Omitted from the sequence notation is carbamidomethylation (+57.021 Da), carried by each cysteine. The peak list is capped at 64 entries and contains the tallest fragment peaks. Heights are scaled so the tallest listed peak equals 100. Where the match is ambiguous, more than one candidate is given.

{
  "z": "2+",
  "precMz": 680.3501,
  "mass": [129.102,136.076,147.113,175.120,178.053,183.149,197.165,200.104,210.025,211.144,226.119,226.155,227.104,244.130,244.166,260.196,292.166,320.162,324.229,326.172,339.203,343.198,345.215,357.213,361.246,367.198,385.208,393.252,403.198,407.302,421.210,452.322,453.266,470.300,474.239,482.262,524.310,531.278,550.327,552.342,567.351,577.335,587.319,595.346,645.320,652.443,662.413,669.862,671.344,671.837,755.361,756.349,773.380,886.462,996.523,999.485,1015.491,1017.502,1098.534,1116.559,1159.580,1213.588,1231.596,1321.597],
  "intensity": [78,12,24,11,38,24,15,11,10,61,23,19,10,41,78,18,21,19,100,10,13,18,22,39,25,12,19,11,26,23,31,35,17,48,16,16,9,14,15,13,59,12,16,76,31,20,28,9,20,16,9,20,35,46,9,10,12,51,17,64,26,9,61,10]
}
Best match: KDVMLQNGETPK
Match confidence: firm, 99%
Could also be: none
Mods: none
Bonds covered: 10 of 11
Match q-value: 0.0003
From protein: Chromodomain-helicase-DNA-binding protein 4 (Chd4, Q6PDQ2)
Order taken from the database: G8-E9
Interpreted peaks: 147.113 y1 +K, 244.166 y2 +P, 345.215 y3 +T, 531.278 y5 +GE, 645.320 y6 +N, 773.380 y7 +Q, 1017.502 y9 +ML, 1231.596 y11 +DV, 244.130 b2 +KD, 343.198 b3 +V, 474.239 b4 +M, 587.319 b5 +L, 1015.491 b9, 1213.588 b11 +TP, 129.102 y1-H2O, 226.155 y2-H2O, 756.349 y7-NH3, 999.485 y9-H2O, 226.119 b2-H2O, 227.104 b2-NH3, 326.172 b3-NH3, 1098.534 b10-H2O, 671.344 p-H2O(2+), 671.837 p-NH3(2+)

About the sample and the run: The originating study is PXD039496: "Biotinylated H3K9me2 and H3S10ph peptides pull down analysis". Species of origin: Mus musculus. Mouse spermatogonial stem cells were differentiated in vitro for 48 h by co-culture with testicular somatic cells, and lysates were used for pull-down with biotinylated histone H3 peptides. Unmodified H3, H3K9me2 and H3S10ph peptide baits (three replicates each) were compared to identify modification-specific binding proteins. Sample conditions: strain: EGFP-SSC cell line; material: spermatogonial stem cell lysate; treatment: H3S10ph peptide bait; time: 48 h differentiation co-culture; extract: biotin-streptavidin peptide pull-down, on-bead digest. The digestion used trypsin. The spectra were recorded on Orbitrap Fusion Lumos. Fragment peaks have been charge-reduced to 1+ wherever their charge could be determined.